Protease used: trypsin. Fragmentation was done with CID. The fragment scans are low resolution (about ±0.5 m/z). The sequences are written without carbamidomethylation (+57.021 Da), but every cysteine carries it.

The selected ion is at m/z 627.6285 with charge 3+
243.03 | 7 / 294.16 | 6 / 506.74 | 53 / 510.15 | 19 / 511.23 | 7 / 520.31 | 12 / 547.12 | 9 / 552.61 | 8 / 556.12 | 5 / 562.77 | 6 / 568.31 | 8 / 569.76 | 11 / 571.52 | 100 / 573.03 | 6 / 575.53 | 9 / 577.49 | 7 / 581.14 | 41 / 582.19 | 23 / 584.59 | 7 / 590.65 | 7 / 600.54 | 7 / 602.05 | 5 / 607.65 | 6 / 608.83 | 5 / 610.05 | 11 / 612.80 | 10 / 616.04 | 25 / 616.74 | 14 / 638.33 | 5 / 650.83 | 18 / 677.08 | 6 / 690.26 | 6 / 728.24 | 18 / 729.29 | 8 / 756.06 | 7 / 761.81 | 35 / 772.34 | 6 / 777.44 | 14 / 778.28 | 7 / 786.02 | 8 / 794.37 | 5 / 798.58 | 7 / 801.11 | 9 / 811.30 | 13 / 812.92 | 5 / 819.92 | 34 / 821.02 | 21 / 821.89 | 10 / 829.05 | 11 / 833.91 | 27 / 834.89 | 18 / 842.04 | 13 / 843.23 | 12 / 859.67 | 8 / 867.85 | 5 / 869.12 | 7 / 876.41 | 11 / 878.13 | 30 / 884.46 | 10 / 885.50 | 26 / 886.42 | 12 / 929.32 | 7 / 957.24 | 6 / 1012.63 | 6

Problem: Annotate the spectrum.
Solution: y2+ +FK = 294.16; y4+ +SE = 510.15; y5+ +A = 581.14; y6+ +F = 728.24; y8+ +DN = 957.24; y9++ +F = 552.61; y14++ = 819.92; y14+++ = 547.12; y15++ +E = 884.46; b2+ +IE = 243.03; b6+ = 690.26; b7+ +S = 777.44; b9++ +FD = 520.31; b11++ +NF = 650.83; b14++ +ASE = 794.37; b15++ +F = 867.85; y4+ isotope = 511.23; y6+ isotope = 729.29; b7+ isotope = 778.28

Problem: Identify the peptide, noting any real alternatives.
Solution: IEKDFGSFDNFASEFK
Probability: 99%

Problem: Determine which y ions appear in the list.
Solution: y2, y4, y5, y6, y8, y9, y14 and y15.

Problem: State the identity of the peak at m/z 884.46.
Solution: The peak at m/z 884.46 is y15++: the last 15 residues (EKDFGSFDNFASEFK), charge 2+.

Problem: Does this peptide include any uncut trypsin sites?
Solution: 1 (after K3).

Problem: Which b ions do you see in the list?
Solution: b2, b6, b7, b9, b11, b14 and b15.